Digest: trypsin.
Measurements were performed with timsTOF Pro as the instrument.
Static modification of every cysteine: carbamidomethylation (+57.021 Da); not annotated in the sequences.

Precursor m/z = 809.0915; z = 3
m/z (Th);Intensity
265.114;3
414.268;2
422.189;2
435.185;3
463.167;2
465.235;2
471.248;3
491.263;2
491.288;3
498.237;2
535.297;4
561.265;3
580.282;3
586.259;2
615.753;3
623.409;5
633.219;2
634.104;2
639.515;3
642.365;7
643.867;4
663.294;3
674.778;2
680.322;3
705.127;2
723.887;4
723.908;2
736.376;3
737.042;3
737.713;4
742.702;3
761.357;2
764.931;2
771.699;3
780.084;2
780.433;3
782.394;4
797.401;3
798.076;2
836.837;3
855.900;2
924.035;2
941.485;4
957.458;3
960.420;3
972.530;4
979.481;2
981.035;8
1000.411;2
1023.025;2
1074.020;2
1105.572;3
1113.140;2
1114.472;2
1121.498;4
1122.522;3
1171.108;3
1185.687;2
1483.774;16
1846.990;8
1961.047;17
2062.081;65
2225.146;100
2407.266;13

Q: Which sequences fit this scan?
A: SLYTNTWLYTIKPDDISAPVK, 0.99

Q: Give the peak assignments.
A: y4 (414.268); b4 (465.235); y9(2+) (471.248); internal LYTI (491.288); y10(2+) (535.297); b5-H2O (561.265); y12(2+) (642.365); b6-NH3 (663.294); b6 (680.322); y13(2+) (723.887); y20(3+) (780.084); y14(2+) (780.433); y9 (941.485); b8 (979.481); y17(2+) (981.035); y18-NH3(2+) (1023.025); y16 (1846.990); y17 (1961.047); y18 (2062.081); y19 (2225.146)